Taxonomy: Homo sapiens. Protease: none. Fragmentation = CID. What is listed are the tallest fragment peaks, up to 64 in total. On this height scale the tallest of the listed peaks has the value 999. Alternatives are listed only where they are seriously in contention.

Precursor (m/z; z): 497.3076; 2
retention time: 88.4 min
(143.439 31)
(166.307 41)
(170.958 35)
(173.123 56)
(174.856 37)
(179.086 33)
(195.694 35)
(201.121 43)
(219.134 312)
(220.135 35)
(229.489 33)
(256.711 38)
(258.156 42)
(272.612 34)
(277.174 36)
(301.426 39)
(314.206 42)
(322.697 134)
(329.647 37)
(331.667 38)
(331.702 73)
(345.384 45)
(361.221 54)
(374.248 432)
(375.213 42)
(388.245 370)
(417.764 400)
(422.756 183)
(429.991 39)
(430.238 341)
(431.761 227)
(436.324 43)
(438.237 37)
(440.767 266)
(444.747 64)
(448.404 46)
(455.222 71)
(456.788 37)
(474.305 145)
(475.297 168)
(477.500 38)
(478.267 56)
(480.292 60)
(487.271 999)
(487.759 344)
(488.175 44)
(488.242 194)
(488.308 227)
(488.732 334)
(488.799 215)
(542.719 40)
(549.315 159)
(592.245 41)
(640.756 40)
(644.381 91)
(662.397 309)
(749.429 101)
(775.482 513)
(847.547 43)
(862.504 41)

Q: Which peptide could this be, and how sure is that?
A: TRYKIISL (prob. 0.95)

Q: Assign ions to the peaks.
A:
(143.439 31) ?
(166.307 41) ?
(170.958 35) ?
(173.123 56) ?
(174.856 37) ?
(179.086 33) ?
(195.694 35) ?
(201.121 43) y2-H2O
(219.134 312) y2
(220.135 35) y2 13C
(229.489 33) ?
(256.711 38) ?
(258.156 42) b2
(272.612 34) ?
(277.174 36) ?
(301.426 39) ?
(314.206 42) y3-H2O
(322.697 134) b5-H2O(2+)
(329.647 37) ?
(331.667 38) ?
(331.702 73) b5(2+)
(345.384 45) ?
(361.221 54) ?
(374.248 432) ?
(375.213 42) ?
(388.245 370) b6(2+)
(417.764 400) ?
(422.756 183) b7-H2O(2+)
(429.991 39) ?
(430.238 341) ?
(431.761 227) b7(2+)
(436.324 43) ?
(438.237 37) ?
(440.767 266) ?
(444.747 64) ?
(448.404 46) ?
(455.222 71) ?
(456.788 37) ?
(474.305 145) ?
(475.297 168) ?
(477.500 38) ?
(478.267 56) ?
(480.292 60) ?
(487.271 999) ?
(487.759 344) ?
(488.175 44) ?
(488.242 194) ?
(488.308 227) precursor-H2O(2+)
(488.732 334) ?
(488.799 215) precursor-NH3(2+)
(542.719 40) ?
(549.315 159) b4
(592.245 41) ?
(640.756 40) ?
(644.381 91) b5-H2O
(662.397 309) b5
(749.429 101) ?
(775.482 513) b6
(847.547 43) ?
(862.504 41) ?

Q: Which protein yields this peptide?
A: 5'-3' exoribonuclease 1 (XRN1, Q8IZH2), residues 627 to 634.